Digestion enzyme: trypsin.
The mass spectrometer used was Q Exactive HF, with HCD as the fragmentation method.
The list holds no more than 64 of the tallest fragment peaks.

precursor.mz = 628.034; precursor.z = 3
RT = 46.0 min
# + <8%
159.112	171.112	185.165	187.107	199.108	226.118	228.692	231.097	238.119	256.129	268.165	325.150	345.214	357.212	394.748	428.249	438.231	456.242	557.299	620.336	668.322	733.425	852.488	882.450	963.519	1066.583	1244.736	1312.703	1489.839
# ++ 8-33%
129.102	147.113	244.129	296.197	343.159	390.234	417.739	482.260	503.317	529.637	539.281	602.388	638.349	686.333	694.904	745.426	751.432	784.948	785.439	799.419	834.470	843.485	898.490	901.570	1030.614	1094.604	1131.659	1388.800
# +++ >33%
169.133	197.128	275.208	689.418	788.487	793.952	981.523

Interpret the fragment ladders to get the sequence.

At charge 3+, a precursor m/z of 628.034 gives a neutral mass of 1881.080 Da.

y series, read from the C-terminus, beginning at water plus a proton (19.018):
y1 147.113: +128.095 = K
y2 275.208: +128.095 = K
y3 390.234: +115.026 = D
y4 503.317: +113.083 = L/I
y5 602.388: +99.071 = V
y6 689.418: +87.030 = S
y7 788.487: +99.069 = V
y8 901.570: +113.083 = L/I
y9 1030.614: +129.044 = E
y10 1131.659: +101.045 = T
y11 1244.736: +113.077 = L/I
y13 1388.800: +144.064 = a gap that may be G + S (this step gives no order)
y14 1489.839: +101.039 = T
The last y ion falls 392.25 short of MH+, which corresponds to a gap, not read here

The b-ion series, read from the N-terminus, with a start of 1.007 (one proton):
b2 197.128: +196.121 = a gap that may be P + V (this step gives no order)
b3 296.197: +99.069 = V
b 638.349: +342.152 = a gap, not read here
b 751.432: +113.083 = L/I
b 852.488: +101.056 = T
b 981.523: +129.035 = E
b 1094.604: +113.081 = L/I

From b 296.197, y 1489.839 and the neutral mass: 97.06 = P

Reading, N- to C-terminus: [196.121]VPT[144.064]LTELVSVLDKK (unresolved stretches are given as masses). I and L are not distinguished.

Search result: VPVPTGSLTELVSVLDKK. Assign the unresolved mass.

196.121 Da is VP, whose residues add up to 196.121.
144.064 Da is GS, whose residues add up to 144.053.
Whole peptide: calculated 1881.082 Da, measured 1881.080.

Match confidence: 98%
Peak identities: y1 +K (147.113), y2 +K (275.208), y3 +D (390.234), y4 +L (503.317), y5 +V (602.388), y6 +S (689.418), y6^2 (345.214), y7 +V (788.487), y7^2 (394.748), y8 +L (901.570), y9 +E (1030.614), y10 +T (1131.659), y11 +L (1244.736), y13 +GS (1388.800), y13^2 (694.904), y14 +T (1489.839), y14^2 (745.426), y15^2 +P (793.952), y15^3 (529.637), y16^2 +V (843.485), b2 +VP (197.128), b3 +V (296.197), b7 (638.349), b8 +L (751.432), b9 +T (852.488), b10 +E (981.523), b11 +L (1094.604), y1-H2O (129.102), y3-NH3^2 (187.107), y15-H2O^2 (784.948), y15-NH3^2 (785.439), b7-H2O (620.336), b8-H2O (733.425), b9-H2O (834.470), b10-H2O (963.519), a2 (169.133), PT-CO internal (171.112), PT internal (199.108), TE internal (231.097), PTG-H2O internal (238.119), DK internal (244.129), PTG internal (256.129), PTGS internal (343.159), LDK internal (357.212), PTGSL internal (456.242), PVPTGS internal (539.281)